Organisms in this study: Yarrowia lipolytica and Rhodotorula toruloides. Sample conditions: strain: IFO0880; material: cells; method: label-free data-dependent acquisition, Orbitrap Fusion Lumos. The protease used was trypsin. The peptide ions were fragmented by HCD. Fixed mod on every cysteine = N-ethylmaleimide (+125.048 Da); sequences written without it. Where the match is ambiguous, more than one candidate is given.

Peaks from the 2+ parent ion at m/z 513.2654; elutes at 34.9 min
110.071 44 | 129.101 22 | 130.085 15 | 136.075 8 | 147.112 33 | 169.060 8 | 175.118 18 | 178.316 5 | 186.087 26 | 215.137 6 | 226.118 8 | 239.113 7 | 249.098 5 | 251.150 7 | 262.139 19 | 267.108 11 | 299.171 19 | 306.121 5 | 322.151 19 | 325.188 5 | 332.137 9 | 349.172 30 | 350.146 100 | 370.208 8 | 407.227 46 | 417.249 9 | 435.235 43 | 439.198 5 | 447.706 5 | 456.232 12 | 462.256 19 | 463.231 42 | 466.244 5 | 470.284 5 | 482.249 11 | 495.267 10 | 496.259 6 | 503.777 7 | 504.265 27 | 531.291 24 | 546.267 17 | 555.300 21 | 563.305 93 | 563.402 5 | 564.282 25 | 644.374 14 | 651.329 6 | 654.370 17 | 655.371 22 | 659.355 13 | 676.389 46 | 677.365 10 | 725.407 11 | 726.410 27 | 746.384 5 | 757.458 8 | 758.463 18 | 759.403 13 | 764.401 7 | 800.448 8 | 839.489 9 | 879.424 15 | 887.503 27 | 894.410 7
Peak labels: {"y1 +K": 147.11, "y2 +D": 262.14, "y3 +S": 349.17, "y4 +L": 462.26, "y5 +T": 563.31, "y6 +I": 676.39, "y7 2+ +H": 407.23, "b3 +(pyro)-QTH": 350.15, "b4 +I": 463.23, "b5 +T": 564.28, "b6 +L": 677.37, "b7 +S": 764.40, "b8 +D": 879.42, "y1-H2O": 129.10, "y1-NH3": 130.09, "b3-H2O": 332.14, "b5-H2O": 546.27, "b6-H2O": 659.36, "b7-H2O": 746.38, "a3": 322.15, "a4": 435.24, "precursor-H2O 2+": 504.27, "IT internal": 215.14, "TH internal": 239.11, "HI internal": 251.15, "Imm-H": 110.07}
Best candidate: (pyro)-QTHITLSDK
P(correct): 99%
Mods: cyclisation to pyroglutamate on the N-terminus; Elemental formula: C44H72N12O16; Stretches of unproven order: Q1-T2